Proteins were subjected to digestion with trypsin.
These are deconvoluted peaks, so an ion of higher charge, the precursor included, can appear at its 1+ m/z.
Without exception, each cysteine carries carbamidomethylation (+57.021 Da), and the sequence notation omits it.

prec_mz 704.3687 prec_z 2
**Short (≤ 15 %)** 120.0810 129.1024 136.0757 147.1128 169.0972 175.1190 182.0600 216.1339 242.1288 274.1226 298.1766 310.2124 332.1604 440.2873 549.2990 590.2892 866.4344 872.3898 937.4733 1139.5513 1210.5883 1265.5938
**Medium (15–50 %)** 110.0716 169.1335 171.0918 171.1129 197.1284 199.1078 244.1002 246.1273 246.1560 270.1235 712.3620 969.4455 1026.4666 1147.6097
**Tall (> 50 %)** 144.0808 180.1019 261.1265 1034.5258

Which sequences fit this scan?
1. LM[+15.9949]LPAYLTQDAR (99%)

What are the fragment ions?
Imm-Y 136.0757
y1 175.1190
b2-CH4SO 197.1284
y2 246.1560
b2 261.1265
b3-CH4SO 310.2124
int. PAY 332.1604
y5 590.2892
y7 866.4344
y8 937.4733
y9 1034.5258
y10 1147.6097

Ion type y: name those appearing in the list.
y1, y2, y5, y7, y8, y9 and y10.